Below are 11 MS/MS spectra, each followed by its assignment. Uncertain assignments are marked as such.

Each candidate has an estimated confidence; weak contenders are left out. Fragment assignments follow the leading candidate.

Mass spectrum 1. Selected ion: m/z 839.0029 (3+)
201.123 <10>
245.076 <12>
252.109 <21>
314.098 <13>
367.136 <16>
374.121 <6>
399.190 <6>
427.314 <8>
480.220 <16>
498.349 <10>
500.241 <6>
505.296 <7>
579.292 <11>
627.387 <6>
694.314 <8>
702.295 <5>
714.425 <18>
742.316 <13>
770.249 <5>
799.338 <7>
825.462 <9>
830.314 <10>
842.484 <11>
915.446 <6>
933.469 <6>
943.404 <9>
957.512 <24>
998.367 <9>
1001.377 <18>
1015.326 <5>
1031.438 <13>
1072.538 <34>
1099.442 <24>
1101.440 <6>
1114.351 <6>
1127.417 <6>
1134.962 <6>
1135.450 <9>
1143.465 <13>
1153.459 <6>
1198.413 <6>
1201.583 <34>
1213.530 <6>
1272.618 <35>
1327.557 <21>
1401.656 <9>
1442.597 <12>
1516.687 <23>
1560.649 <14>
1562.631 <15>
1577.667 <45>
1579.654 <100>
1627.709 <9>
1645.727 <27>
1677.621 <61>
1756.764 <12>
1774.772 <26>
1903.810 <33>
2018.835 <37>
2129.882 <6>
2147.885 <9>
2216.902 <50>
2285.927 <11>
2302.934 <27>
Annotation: y4 = 427.314, y5 = 498.349, y6 = 627.387, y7 = 714.425, y8 = 842.484, y9 = 957.512, y10 = 1072.538, y11 = 1201.583, y12 = 1272.618, y13 = 1401.656, y14 = 1516.687, y15 = 1645.727, y16 = 1774.772, y17 = 1903.810, y18 = 2018.835, y19 = 2147.885, b2 = 201.123, b9 = 1114.351, y8-NH3 = 825.462, y15-H2O = 1627.709, y16-H2O = 1756.764, y17-H2O^2+ = 943.404, y19-H2O = 2129.882, y20-H3PO4 = 2216.902, b4-H3PO4 = 399.190, internal ED = 245.076, internal EDE = 374.121
Best candidate: LSS(+79.97)EDEEEDEAEDDQSEASGK(+4.03)K(+4.03)
ID confidence: fairly high
Mods: phosphorylation on S3, a SILAC label on K21 and a SILAC label on K22 | Explained intensity: 45% | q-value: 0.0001 | Observed mass: 2513.987 Da | Order not fixed by the main ion series: L1-S2, S19-K22

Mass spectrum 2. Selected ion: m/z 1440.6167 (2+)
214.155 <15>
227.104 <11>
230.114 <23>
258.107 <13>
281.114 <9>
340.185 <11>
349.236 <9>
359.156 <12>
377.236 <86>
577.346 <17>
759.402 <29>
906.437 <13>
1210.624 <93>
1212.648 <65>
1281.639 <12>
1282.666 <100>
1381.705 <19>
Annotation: y3 = 377.236, y5 = 577.346, y11 = 1282.666, y12 = 1381.705, a2 = 214.155, internal PE = 227.104, internal TQ = 230.114, internal QE = 258.107, internal LPE = 340.185, internal TQE = 359.156
Best candidate: QITQEEDDS(+79.97)DEEVAPENFFSLPEK(+4.03)
ID confidence: low
Not ruled out: QIT(+79.97)QEEDDSDEEVAPENFFSLPEK(+4.03) (very low)
The peaks do not settle the modification site.
Observed mass: 2879.219 Da

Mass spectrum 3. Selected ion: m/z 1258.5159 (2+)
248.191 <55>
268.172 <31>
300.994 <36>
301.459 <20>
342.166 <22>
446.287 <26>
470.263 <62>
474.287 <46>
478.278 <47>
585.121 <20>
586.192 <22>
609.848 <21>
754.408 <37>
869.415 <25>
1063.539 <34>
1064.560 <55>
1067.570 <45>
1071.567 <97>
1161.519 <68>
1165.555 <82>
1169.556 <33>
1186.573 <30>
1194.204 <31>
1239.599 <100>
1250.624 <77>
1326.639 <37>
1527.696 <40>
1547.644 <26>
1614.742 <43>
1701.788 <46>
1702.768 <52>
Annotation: y2 = 248.191, y7 = 754.408, y8 = 869.415, y11 = 1239.599, y12 = 1326.639, y14 = 1527.696, y15 = 1614.742, y16 = 1701.788
Best candidate: C(+57.02)ASES(+79.97)SISSSNSPLC(+57.02)DSSFNAPK(+4.03)
ID confidence: low
Not ruled out: C(+57.02)AS(+79.97)ESSISSSNSPLC(+57.02)DSSFNAPK(+4.03) (very low); C(+57.02)ASESS(+79.97)ISSSNSPLC(+57.02)DSSFNAPK(+4.03) (very low)
The peaks do not settle the modification site.
Observed mass: 2515.017 Da

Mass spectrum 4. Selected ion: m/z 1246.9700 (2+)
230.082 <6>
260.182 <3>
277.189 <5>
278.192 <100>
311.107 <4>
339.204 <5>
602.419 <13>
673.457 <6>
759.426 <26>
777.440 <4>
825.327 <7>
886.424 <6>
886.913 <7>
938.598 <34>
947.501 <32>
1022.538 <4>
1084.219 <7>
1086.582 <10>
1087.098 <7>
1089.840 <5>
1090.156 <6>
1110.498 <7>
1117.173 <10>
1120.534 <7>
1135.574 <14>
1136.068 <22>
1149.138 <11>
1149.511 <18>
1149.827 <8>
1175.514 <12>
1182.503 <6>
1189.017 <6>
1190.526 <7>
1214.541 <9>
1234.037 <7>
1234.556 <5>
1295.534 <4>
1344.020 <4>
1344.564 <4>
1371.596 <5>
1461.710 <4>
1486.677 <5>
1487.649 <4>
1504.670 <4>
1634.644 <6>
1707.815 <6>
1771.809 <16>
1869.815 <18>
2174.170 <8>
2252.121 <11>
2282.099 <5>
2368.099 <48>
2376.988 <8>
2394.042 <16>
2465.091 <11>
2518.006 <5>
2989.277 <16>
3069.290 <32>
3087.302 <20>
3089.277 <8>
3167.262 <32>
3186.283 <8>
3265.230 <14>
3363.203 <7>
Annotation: y12 = 1371.596
Best candidate: LDFNS(+79.97)PGGSS(+79.97)PVENSDC(+57.02)STNSR(+6.02)
ID confidence: very low
Not ruled out: LDFNSPGGS(+79.97)S(+79.97)PVENSDC(+57.02)STNSR(+6.02) (very low); LDFNS(+79.97)PGGS(+79.97)SPVENSDC(+57.02)STNSR(+6.02) (very low)
The peaks do not settle the modification site.
Observed mass: 2491.925 Da

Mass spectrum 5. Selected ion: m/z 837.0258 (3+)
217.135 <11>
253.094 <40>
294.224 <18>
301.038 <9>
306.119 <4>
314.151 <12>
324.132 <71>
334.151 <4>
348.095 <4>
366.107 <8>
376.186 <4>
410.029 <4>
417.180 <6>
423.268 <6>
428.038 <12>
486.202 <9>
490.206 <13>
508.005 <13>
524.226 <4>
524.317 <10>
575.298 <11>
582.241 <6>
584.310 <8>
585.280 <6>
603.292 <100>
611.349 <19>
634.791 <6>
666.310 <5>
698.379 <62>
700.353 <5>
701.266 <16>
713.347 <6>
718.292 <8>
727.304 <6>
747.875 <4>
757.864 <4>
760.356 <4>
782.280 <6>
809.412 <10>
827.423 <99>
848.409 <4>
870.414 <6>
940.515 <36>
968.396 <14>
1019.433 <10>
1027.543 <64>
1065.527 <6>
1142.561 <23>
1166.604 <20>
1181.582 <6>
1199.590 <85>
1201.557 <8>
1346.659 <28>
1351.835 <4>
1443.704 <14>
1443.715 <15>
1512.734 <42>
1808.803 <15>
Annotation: y2 = 294.224, y3 = 423.268, y4 = 524.317, y5 = 611.349, y6 = 698.379, y7 = 827.423, y8 = 940.515, y9 = 1027.543, y10 = 1142.561, y11 = 1199.590, y12 = 1346.659, y13 = 1443.704, y16 = 1808.803, b2 = 253.094, b3 = 324.132, b6 = 701.266, y7-H2O = 809.412, y11-H2O = 1181.582, y13-H2O^2+ = 713.347, y14-H3PO4 = 1512.734, b3-H2O = 306.119, b5-H3PO4 = 490.206, b6-H3PO4 = 603.292, b7-H3PO4 = 700.353, b9-H3PO4 = 968.396, internal PTS(+79.97)-H2O = 348.095, internal PTS(+79.97) = 366.107, internal PFGD = 417.180
Best candidate: DHAPS(+79.97)IPTS(+79.97)PFGDSLESSTELR(+6.02)
ID confidence: fairly high
Not ruled out: DHAPS(+79.97)IPT(+79.97)SPFGDSLESSTELR(+6.02) (very low)
The peaks do not settle the modification site.
Mods: phosphorylation on S5, phosphorylation on S9 and a heavy SILAC label on R22 | Explained intensity: 78% | Observed mass: 2508.056 Da | Order not fixed by the main ion series: D1-H2, P4-I6, P7-S9, L21-R22

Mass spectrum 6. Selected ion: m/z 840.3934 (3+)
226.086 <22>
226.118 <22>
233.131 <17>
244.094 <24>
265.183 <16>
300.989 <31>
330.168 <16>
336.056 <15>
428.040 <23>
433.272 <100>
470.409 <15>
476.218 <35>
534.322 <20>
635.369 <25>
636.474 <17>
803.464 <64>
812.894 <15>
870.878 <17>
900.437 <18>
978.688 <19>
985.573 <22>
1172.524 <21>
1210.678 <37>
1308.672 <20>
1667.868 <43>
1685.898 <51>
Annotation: y2 = 265.183, y4 = 433.272, y5 = 534.322, y6 = 635.369, y8 = 803.464, y12 = 1308.672, y10-H3PO4 = 985.573, y12-H3PO4 = 1210.678, y16-H3PO4 = 1685.898, b3-H2O = 244.094, internal PQ = 226.118, internal SLE = 330.168, internal TPYN = 476.218
Best candidate: SSSLEMTPYNTPQLS(+79.97)PATTPANK(+4.03)
ID confidence: fairly high
Mods: phosphorylation on S15 and a SILAC label on K23 | Explained intensity: 63% | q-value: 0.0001 | Observed mass: 2518.158 Da | Order not fixed by the main ion series: S1-T11, P12-S15, P16-A17, P20-A21, N22-K23

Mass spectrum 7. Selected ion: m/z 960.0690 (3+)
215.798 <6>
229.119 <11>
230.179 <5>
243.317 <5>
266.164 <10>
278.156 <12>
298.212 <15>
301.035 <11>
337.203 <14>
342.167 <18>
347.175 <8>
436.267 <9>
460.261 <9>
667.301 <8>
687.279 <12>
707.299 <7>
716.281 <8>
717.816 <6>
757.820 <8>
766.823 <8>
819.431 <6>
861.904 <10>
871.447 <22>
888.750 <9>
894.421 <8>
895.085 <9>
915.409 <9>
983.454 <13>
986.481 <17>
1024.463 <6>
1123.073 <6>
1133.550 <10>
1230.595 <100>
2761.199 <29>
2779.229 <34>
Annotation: y2 = 266.164, y3 = 337.203, y8 = 871.447, y9 = 986.481, y10 = 1133.550, y11 = 1230.595, b2 = 278.156, b5 = 687.279, b3-H3PO4 = 347.175, b4-H3PO4 = 460.261
Best candidate: R(+6.02)DS(+79.97)LEK(+4.03)ESS(+79.97)DDDTPFDGSNYLADK(+4.03)
ID confidence: very low
Not ruled out: R(+6.02)DS(+79.97)LEK(+4.03)ESSDDDT(+79.97)PFDGSNYLADK(+4.03) (very low); R(+6.02)DS(+79.97)LEK(+4.03)ES(+79.97)SDDDTPFDGSNYLADK(+4.03) (very low)
The peaks do not settle the modification site.
Observed mass: 2877.185 Da

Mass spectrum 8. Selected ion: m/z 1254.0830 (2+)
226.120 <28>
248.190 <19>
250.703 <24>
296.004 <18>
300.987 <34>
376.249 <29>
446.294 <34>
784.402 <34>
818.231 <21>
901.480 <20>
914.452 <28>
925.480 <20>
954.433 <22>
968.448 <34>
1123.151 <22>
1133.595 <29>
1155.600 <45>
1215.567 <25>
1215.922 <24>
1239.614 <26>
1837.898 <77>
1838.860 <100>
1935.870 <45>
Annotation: y11 = 1239.614, y17 = 1935.870, y17^2+ = 968.448, b18 = 1838.860, y17-H3PO4 = 1837.898, b3-H2O = 226.120
Best candidate: GVSASAVPFTPSS(+79.97)PLLSC(+57.02)SQEGSR(+6.02)
ID confidence: very low
Not ruled out: GVSASAVPFT(+79.97)PSSPLLSC(+57.02)SQEGSR(+6.02) (very low); GVSASAVPFTPS(+79.97)SPLLSC(+57.02)SQEGSR(+6.02) (very low)
The peaks do not settle the modification site.
Observed mass: 2506.151 Da

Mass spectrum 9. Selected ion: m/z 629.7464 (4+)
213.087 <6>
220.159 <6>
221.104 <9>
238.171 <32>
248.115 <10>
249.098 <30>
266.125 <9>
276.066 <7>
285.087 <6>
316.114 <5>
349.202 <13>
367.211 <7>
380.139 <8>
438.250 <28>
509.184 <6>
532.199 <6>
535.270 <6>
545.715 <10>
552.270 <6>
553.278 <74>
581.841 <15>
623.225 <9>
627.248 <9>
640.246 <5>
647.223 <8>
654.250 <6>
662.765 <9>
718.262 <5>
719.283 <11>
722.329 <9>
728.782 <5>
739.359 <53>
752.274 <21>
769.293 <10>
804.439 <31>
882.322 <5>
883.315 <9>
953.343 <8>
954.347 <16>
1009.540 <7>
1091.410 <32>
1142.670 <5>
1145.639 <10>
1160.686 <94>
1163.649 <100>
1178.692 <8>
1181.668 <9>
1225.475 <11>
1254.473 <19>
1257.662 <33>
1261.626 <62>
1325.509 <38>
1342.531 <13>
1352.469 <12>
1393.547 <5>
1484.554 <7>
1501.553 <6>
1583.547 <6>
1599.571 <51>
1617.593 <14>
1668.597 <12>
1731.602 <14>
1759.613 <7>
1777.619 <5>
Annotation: y2 = 238.171, y3 = 367.211, y4 = 438.250, y5 = 553.278, y6 = 739.359, b2 = 266.125, b5 = 640.246, b6 = 769.293, b11 = 1342.531, b13 = 1617.593, b14 = 1777.619, y2-H2O = 220.159, y3-H2O = 349.202, y5-H2O = 535.270, y6-NH3 = 722.329, b2-H2O = 248.115, b2-NH3 = 249.098, b3-NH3 = 380.139, b4-NH3 = 509.184, b5-NH3 = 623.225, b6-NH3 = 752.274, b7-H2O = 882.322, b7-NH3 = 883.315, b8-NH3 = 954.347, b9-NH3 = 1091.410, b9-H2O^2+ = 545.715, b10-NH3 = 1254.473, b10-H2O^2+ = 627.248, b11-NH3 = 1325.509, b11-H2O^2+ = 662.765, b12-H2O = 1484.554, b13-H2O = 1599.571, b14-H2O = 1759.613, internal C(+57.02)D = 276.066, internal DAE = 316.114, internal HYAC(+57.02) = 532.199
Best candidate: QHMENEMAHYAC(+57.02)DC(+57.02)WDAESK(+4.03)
ID confidence: high
Mods: carbamidomethylation on C12, carbamidomethylation on C14 and a SILAC label on K20 | Explained intensity: 54% | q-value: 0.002 | Observed mass: 2514.956 Da | Order not fixed by the main ion series: Q1-H2, M3-N5, M7-A11, C12-D13, S19-K20

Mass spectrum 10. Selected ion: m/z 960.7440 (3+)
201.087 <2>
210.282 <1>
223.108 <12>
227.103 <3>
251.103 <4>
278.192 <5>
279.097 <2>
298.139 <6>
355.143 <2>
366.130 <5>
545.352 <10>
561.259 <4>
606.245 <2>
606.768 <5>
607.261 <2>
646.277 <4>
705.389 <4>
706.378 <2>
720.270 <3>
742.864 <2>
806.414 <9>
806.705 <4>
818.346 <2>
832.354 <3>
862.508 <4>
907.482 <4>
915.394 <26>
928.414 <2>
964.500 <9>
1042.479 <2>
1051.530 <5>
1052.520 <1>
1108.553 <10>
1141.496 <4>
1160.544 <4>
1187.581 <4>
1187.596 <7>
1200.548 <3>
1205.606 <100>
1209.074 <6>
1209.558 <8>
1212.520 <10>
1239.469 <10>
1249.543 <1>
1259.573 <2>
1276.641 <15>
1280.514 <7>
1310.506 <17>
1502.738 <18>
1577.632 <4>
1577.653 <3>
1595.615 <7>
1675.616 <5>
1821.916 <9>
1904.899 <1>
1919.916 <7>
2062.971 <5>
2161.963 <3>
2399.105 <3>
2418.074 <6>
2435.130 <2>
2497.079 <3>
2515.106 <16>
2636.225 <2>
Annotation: y2 = 278.192, y5 = 545.352, y6 = 705.389, y8 = 907.482, y9 = 964.500, y10 = 1051.530, y11 = 1108.553, y12 = 1205.606, y13 = 1276.641, y15 = 1502.738, y23 = 2515.106, b2 = 251.103, b3 = 366.130, b6 = 720.270, b14 = 1675.616, y12-H2O = 1187.596, y15-H2O^2+ = 742.864, y22-H3PO4^2+ = 1160.544, y23-H2O = 2497.079, y23-H3PO4^2+ = 1209.074, y23-NH3^2+ = 1249.543, b11-H3PO4 = 1280.514, b14-H3PO4 = 1577.653, a2 = 223.108, internal EA = 201.087, internal PE = 227.103, internal YD = 279.097, internal PEA = 298.139, internal PPC(+57.02) = 355.143, internal PPC(+57.02)PGH = 646.277
Best candidate: SYDPPC(+57.02)PGHWT(+79.97)PEAPGSGTTC(+57.02)PGLPR(+6.02)
ID confidence: high
Mods: carbamidomethylation on C6, phosphorylation on T11, carbamidomethylation on C21 and a heavy SILAC label on R26 | Explained intensity: 61% | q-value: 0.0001 | Observed mass: 2879.210 Da | Order not fixed by the main ion series: S1-Y2, P4-C6, P7-T11, P12-E13, P22-L24, P25-R26

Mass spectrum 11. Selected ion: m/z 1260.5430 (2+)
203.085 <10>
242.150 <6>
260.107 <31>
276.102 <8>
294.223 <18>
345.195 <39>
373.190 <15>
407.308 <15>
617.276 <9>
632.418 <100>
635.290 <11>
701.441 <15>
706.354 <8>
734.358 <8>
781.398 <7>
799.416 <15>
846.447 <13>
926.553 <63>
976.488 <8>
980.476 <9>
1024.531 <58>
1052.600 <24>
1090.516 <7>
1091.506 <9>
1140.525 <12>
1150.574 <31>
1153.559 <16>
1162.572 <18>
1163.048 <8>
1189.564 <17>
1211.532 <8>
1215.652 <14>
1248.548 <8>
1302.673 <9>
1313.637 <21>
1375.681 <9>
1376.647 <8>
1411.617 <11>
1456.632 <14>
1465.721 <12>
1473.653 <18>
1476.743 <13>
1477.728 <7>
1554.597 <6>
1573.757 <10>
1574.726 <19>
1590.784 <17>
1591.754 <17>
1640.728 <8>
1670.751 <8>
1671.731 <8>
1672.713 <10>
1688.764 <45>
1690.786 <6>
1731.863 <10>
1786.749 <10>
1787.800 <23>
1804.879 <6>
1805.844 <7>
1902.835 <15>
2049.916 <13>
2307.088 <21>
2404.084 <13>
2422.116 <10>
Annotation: y2 = 294.223, y3 = 407.308, y5 = 632.418, y6 = 799.416, y8 = 1024.531, y10 = 1248.548, y11 = 1411.617, y13 = 1672.713, y14 = 1786.749, b2 = 203.085, b3 = 260.107, b4 = 373.190, b6 = 635.290, b7 = 734.358, y6-H3PO4 = 701.441, y6-H2O = 781.398, y8-H3PO4 = 926.553, y10-H3PO4 = 1150.574, y11-H3PO4 = 1313.637, y12-H3PO4 = 1473.653, y12-NH3 = 1554.597, y13-H3PO4 = 1574.726, y14-H3PO4 = 1688.764, y15-H3PO4 = 1787.800, y16-H3PO4 = 1902.835, y17-H3PO4 = 2049.916, b6-H2O = 617.276, a4 = 345.195, internal QL = 242.150
Best candidate: MAGIFDVNTC(+57.02)YGS(+79.97)PQS(+79.97)PQLIR(+6.02)
ID confidence: high
Mods: carbamidomethylation on C10, phosphorylation on S13, phosphorylation on S16 and a heavy SILAC label on R21 | Explained intensity: 62% | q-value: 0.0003 | Observed mass: 2519.071 Da | Order not fixed by the main ion series: M1-A2, F5-D6, T9-C10, G12-S13, P14-Q15, P17-Q18, I20-R21

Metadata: This one is from Homo sapiens. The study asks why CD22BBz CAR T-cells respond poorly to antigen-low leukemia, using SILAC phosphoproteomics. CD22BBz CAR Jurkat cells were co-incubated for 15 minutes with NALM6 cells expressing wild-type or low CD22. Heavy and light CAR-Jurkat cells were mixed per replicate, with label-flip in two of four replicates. Proteins were proteolysed with trypsin. Data acquired on Q Exactive HF-X. Processing: isotope clusters collapsed and converted to charge 1; other peaks left as measured.